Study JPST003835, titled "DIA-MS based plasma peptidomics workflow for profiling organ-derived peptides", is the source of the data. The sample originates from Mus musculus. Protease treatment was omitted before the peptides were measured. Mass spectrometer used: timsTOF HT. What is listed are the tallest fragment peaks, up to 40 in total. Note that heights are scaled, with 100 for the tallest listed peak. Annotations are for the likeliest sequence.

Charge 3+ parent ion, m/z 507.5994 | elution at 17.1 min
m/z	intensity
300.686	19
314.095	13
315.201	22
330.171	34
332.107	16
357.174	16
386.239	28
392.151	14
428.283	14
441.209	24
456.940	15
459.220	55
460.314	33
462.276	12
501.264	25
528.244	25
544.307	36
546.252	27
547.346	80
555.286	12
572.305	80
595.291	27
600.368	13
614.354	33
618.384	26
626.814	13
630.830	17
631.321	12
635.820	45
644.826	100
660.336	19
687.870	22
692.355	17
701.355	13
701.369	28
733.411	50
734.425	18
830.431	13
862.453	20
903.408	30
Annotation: y4 (460.314), y5 +S (547.346), y6 +A (618.384), y7 +D (733.411), y8 +E (862.453), b4 (459.220), b5 +L (572.305), b6^2 +S (330.171), b8 +ED (903.408), b11^2 +ASK (595.291), b12^2 +V (644.826), b13^2 +I (701.369), y6-18 (600.368), b4-18 (441.209), b12-18^2 (635.820), b13-18^2 (692.355), a5 (544.307), internal ASKV (386.239)
Proposed peptide: SKDQLSEDASKVIT (confidence 0.99)
Modifications: none | Molecular formula: C63H109N17O26 | Protein: Secretogranin-2 (Scg2, Q03517) | Protein positions: 301-314 | Observed mass: 1519.776 Da | Order not fixed by the main ion series: S1-Q4